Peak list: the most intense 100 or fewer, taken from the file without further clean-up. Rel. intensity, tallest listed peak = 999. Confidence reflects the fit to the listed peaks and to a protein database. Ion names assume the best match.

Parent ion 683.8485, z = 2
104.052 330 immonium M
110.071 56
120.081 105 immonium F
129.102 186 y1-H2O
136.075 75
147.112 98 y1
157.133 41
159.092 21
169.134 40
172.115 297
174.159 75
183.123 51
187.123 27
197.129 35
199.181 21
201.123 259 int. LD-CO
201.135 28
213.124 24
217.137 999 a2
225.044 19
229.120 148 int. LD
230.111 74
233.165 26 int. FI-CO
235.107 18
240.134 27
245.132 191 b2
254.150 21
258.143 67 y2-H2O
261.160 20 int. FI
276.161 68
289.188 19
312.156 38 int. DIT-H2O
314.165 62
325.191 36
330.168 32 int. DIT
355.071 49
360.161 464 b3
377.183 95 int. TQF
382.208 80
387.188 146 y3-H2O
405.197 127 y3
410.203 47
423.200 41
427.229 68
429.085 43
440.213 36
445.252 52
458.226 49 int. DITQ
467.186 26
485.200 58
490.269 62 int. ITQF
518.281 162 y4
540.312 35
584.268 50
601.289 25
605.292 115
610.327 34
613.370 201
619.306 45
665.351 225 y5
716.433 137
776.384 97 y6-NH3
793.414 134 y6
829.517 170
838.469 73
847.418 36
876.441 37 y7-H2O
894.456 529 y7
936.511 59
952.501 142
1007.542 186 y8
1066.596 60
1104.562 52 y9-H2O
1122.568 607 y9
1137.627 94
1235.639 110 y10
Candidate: MLDITQFIEEK (high)
Modifications: none
Molecular formula: C61H99N13O20S

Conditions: Proteins were digested with trypsin.